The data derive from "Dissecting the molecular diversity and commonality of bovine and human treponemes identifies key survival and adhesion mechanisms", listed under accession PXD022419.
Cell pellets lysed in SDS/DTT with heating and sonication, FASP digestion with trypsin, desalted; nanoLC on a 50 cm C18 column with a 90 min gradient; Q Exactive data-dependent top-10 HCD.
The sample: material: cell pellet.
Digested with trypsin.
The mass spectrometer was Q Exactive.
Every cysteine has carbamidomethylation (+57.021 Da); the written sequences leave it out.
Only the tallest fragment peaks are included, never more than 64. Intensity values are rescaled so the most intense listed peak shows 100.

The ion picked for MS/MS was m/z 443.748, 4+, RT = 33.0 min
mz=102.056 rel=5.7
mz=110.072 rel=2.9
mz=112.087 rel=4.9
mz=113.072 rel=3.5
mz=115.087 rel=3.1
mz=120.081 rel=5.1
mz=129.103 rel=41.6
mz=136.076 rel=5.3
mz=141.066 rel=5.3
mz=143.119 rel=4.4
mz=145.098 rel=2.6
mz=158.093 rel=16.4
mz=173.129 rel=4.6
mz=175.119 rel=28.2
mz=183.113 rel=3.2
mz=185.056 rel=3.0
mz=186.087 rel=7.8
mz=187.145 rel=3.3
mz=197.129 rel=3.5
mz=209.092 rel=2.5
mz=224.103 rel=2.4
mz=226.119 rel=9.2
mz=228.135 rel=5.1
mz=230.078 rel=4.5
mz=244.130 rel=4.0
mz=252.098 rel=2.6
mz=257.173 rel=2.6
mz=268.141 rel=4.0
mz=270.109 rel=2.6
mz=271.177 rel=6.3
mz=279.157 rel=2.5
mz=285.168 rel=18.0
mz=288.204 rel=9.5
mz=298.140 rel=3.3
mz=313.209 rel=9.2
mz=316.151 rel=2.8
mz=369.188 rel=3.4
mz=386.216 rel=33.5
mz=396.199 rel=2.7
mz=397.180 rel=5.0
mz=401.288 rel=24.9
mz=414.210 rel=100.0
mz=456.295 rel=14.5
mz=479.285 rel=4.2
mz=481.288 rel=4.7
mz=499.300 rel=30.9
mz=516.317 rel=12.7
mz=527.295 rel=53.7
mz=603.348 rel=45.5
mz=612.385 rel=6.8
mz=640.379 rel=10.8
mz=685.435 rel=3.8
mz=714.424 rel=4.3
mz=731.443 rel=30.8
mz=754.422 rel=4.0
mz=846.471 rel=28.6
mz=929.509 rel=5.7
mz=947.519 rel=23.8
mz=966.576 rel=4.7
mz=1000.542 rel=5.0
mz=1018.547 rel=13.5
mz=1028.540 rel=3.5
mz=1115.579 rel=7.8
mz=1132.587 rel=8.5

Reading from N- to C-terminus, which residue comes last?
R, that is, arginine.

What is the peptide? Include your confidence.
RQEILNATDKSDIIR (almost certain)

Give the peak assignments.
imm(E) 102.056 | imm(R-NH3) 112.087 | y1-NH3 158.093 | y1 175.119 | int(NA) 186.087 | int(LN) 228.135 | int(DK) 244.130 | a2 257.173 | b2-NH3 268.141 | y2-NH3 271.177 | b2 285.168 | y2 288.204 | int(SDI-H2O) 298.140 | int(SDI) 316.151 | a3 386.216 | b3-H2O 396.199 | b3-NH3 397.180 | y3 401.288 | b3 414.210 | a4 499.300 | y4 516.317 | b4 527.295 | y5 603.348 | a5 612.385 | b5 640.379 | y6 731.443 | b6 754.422 | y7 846.471 | y8-H2O 929.509 | y8 947.519 | y9-H2O 1000.542 | y9 1018.547 | y10-NH3 1115.579

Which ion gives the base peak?
m/z 414.210, ion b3, the first 3 residues (RQE), charge 1+.